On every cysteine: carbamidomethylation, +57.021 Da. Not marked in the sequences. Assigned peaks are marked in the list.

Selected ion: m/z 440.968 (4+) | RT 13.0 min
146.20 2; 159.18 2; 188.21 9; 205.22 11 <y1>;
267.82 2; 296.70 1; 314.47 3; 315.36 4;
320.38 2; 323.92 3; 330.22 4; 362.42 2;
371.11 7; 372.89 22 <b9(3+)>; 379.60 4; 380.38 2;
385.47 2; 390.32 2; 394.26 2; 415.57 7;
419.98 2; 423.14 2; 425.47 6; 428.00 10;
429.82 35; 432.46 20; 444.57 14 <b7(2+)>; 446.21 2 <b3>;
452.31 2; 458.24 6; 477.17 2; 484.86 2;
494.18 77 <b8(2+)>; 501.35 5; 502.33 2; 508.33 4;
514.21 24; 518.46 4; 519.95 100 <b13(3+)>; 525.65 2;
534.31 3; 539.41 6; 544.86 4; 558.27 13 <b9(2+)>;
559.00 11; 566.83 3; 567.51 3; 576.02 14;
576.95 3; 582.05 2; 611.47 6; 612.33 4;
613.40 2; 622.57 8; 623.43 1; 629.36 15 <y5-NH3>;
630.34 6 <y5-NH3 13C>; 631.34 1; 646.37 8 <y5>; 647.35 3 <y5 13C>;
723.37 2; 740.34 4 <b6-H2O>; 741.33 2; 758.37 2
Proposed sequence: RCEGRVEVEQKGQW
Reliability: secure, 99%
Theoretical neutral mass: 1759.8424 Da; Explained intensity: 51%; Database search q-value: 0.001; Source protein: CD5 antigen-like (CD5L, O43866); Residues: 32-45; Protein's organism: Homo sapiens; Cleavage: one end was not made by the enzyme; Stretches of unproven order: R1-E3, G4-E7, Q10-Q13

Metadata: Organism: Homo sapiens. Sample details: method: Orbitrap Fusion Lumos, chymotrypsin digest, CID. Enzymatic digestion was performed using chymotrypsin. The data were collected using CID fragmentation. MS2 resolution: low (0.5 m/z tolerance).